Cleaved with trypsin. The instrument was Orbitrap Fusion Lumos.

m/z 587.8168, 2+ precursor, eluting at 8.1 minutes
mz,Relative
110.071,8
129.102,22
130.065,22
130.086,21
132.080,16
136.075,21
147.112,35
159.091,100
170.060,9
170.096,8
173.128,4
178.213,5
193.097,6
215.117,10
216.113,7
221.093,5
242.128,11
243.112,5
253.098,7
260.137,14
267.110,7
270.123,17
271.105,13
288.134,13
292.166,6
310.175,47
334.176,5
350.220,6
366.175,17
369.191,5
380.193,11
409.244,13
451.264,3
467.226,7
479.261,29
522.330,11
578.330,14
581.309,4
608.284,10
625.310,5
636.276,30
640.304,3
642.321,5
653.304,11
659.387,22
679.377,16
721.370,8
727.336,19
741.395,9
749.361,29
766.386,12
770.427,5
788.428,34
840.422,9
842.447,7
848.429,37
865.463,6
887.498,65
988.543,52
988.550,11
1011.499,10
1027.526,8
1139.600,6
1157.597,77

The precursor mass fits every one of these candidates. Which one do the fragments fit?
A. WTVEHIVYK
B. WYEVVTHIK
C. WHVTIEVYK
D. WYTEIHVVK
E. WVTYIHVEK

A
Count of matched b and y ions: 12 for A, 2 for B, 6 for C, 2 for D and 3 for E.

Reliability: almost certain, 99%
Peak assignments: immonium W at 159.091 | y7 at 887.498 | y8 at 988.543 | y2 at 310.175 | y1 at 147.112 | y6 at 788.428 | int. VEHI at 479.261 | y1-18 at 129.102 | y5 at 659.387 | y1-17 at 130.086 | immonium Y at 136.075 | b2-18 at 270.123 | int. VEH at 366.175 | a2 at 260.137 | y3 at 409.244 | b2 at 288.134 | b6 at 766.386 | y4 at 522.330 | b5 at 653.304 | int. EHI at 380.193 | immonium H at 110.071 | int. TVEH at 467.226 | int. EH at 267.110 | b7 at 865.463 | y2-18 at 292.166 | int. HIV at 350.220 | a5 at 625.310 | b3-18 at 369.191